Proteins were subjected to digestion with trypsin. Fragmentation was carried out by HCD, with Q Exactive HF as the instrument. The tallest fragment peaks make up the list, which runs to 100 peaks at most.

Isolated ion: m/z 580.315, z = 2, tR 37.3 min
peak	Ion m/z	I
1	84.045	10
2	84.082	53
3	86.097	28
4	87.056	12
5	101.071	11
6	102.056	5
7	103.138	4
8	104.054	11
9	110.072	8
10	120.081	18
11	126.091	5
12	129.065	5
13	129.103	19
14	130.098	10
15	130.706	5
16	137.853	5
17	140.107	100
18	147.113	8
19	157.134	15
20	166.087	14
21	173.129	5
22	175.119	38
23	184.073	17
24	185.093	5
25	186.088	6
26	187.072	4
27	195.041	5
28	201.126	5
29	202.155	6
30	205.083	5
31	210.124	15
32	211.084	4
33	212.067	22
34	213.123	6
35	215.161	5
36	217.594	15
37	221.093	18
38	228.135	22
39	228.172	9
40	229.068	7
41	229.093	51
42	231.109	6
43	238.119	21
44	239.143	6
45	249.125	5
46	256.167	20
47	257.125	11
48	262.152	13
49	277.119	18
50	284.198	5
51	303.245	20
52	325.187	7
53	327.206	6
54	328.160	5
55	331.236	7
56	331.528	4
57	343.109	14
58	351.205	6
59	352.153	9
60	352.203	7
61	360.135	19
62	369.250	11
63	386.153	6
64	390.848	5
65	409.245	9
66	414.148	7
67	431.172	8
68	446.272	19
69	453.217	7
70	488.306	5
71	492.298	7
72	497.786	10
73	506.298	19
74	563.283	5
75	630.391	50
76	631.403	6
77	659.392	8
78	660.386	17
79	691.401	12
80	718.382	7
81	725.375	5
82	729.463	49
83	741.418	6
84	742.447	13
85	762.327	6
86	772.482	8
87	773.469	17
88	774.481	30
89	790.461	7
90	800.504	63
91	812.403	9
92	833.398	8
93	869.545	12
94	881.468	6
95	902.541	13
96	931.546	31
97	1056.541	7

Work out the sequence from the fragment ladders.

Precursor: m/z 580.315; charge: 2+; neutral mass: 1158.615 Da.

y series, read from the C-terminus, starting from water plus a proton (19.018):
y1 175.119: +156.101 = R
y2 262.152: +87.033 = S
y(n) 446.272: +184.120 = maybe A + L/I; order not shown
y(n) 630.391: +184.119 = maybe A + L/I; order not shown
y(n) 729.463: +99.072 = V
y(n) 800.504: +71.041 = A
y(n) 931.546: +131.042 = M
The last y ion falls 228.08 short of MH+, which corresponds to maybe M + P, or N + N; order not shown

Start at 1.007 (a proton) and follow the b series from the N-terminus:
b2 229.093: +228.086 = maybe M + P, or N + N; order not shown
b3 360.135: +131.042 = M
b4 431.172: +71.037 = A

What the steps support is {228.086}MAV{184.119}{184.120}SR; they leave the rest open.

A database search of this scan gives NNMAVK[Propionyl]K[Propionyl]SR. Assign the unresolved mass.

228.086: NN, 228.086 by calculation
184.119: K[Propionyl], 184.121 by calculation
184.120: K[Propionyl], 184.121 by calculation
Total: 1158.618 Da calculated, 1158.615 Da from the precursor.

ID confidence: 0.90
Fragment matches: y1 (175.119), y2 (262.152), y3 (446.272), y4 (630.391), y5 (729.463), y6 (800.504), y7 (931.546), b2 (229.093), b3 (360.135), b4 (431.172), b2-H2O (211.084), b2-NH3 (212.067), b3-NH3 (343.109), b4-NH3 (414.148), b7-NH3 (881.468), a1 (87.056), imm M (104.054)